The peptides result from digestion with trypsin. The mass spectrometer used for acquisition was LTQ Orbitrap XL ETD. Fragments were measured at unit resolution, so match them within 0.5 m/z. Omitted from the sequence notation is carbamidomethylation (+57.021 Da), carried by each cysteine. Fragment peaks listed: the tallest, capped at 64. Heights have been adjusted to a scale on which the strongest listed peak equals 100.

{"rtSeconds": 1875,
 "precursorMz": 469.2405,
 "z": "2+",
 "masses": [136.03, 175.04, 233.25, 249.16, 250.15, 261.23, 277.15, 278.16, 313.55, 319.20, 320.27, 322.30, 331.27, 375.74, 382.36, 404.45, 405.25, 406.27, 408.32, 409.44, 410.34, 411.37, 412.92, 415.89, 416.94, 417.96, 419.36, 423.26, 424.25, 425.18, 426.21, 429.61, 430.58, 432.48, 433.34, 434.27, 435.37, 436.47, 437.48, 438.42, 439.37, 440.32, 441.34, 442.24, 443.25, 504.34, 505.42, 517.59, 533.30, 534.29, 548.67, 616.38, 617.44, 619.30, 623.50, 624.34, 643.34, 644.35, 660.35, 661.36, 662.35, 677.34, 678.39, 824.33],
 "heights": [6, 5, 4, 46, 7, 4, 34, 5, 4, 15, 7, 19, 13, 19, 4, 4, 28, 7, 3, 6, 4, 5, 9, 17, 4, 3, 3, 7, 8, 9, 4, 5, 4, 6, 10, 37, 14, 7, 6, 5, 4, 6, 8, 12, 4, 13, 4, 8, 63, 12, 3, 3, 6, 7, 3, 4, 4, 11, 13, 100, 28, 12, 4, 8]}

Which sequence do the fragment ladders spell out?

The neutral mass is 936.466 Da for the 2+ precursor at m/z 469.2405.

With water plus a proton (19.018) as the starting point, the y ladder from the C-terminus reads:
y(n) 319.20: +300.18 = a gap consistent with H + Y, or N + W
y(n) 434.27: +115.07 = D
y(n) 533.30: +99.03 = V
y(n) 661.36: +128.06 = K/Q
y(n) 824.33: +162.97 = Y
Step from the final y ion to the whole peptide (MH+): 113.14 = L/I

b ions in order from the N-terminus, measured from a proton (1.007):
b2 277.15: +276.14 = a gap consistent with E + F, or E + M(+15.99), or L/I + Y
b3 405.25: +128.10 = K/Q
b4 504.34: +99.09 = V
b5 619.30: +114.96 = D
The last b ion falls 300.16 short of MH+ minus water, which corresponds to a gap consistent with H + Y, or N + W

Putting the steps together: LY(K/Q)VD[300.18]. This is not a full sequence. Leu and Ile weigh the same, so both are written L.

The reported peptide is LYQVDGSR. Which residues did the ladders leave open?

Gap 300.18 -> GSR (300.155)
Whole peptide: calculated 936.466 Da, measured 936.466.

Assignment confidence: 99%
Annotation:
136.03	imm. Y
249.16	a2
277.15	b2
319.20	y3
322.30	y6-H2O^2+
331.27	y6^2+
405.25	b3
406.27	b3 M+1
412.92	y7^2+
434.27	y4
435.37	y4 M+1
504.34	b4
505.42	b4 M+1
533.30	y5
534.29	y5 M+1
619.30	b5
643.34	y6-H2O
644.35	y6-NH3
661.36	y6
662.35	y6 M+1
824.33	y7